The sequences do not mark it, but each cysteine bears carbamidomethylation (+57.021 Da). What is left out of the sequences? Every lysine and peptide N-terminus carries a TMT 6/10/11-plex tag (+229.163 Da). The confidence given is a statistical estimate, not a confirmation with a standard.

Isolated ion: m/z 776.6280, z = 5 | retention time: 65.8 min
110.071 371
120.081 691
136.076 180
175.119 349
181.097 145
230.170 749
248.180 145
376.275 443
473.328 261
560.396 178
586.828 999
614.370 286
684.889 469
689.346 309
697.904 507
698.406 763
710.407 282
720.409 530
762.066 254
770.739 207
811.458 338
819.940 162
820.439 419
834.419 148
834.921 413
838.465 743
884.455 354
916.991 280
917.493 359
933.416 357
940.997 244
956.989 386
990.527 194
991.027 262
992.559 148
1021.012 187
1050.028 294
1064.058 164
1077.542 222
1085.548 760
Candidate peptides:
1) KGPGMENPVAVTIFFGANDSSLKDENPK (very likely)
Modified residues: only the fixed ones | Elemental formula: C162[13C]16H284N38[15N]4O51S | Precursor mass error: -0.6 ppm | Matched intensity: 45% | Backbone bonds with an ion: 8 of 27 | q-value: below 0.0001 | Neutral mass: 3878.104 Da | Residues the ladder does not order: K1-N7, P8-V9, V11-I13, G16-N26
Labelled peaks:
586.83,b7(2+)
698.41,y4-18
230.17,tag ion
120.08,immonium F
720.41,b10(2+)
684.89,b9(2+)
376.28,y1
917.49,y13(2+) isotope
811.46,b12-18(2+)
916.99,y13(2+)
991.03,y14(2+) isotope
473.33,y2
990.53,y14(2+)
1064.06,y15(2+)

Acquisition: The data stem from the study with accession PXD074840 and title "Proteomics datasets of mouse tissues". The specimen is from Mus musculus. Sample conditions: strain: C57BL/6N; sex: male and female mixed in TMT set. The protease here was trypsin. MS/MS on Orbitrap Exploris 240, fragmentation by HCD.